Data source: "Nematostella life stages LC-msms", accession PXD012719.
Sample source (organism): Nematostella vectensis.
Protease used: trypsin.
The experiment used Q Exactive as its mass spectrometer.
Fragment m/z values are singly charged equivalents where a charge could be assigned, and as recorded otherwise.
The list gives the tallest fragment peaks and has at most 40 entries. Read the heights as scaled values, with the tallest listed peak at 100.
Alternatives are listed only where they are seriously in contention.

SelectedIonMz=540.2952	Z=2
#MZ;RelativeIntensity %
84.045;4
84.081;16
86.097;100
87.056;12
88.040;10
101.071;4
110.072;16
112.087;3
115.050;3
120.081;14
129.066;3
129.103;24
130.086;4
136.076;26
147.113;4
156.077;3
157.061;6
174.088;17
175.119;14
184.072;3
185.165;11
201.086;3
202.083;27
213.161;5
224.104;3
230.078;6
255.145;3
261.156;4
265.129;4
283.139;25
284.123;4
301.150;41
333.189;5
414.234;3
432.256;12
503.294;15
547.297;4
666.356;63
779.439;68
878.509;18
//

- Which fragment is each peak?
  {"175.119": "y1", "333.189": "y3", "432.256": "y4", "503.294": "y5", "666.356": "y6", "779.439": "y7", "878.509": "y8", "202.083": "b2", "301.150": "b3", "414.234": "b4", "184.072": "b2-H2O", "283.139": "b3-H2O", "284.123": "b3-NH3", "87.056": "a1", "174.088": "a2", "185.165": "internal-VL-CO", "213.161": "internal-VL", "86.097": "imm. L/I", "112.087": "imm. R-NH3", "136.076": "imm. Y"}

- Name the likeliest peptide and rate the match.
  NSVLYAVSAR (confident, 99%)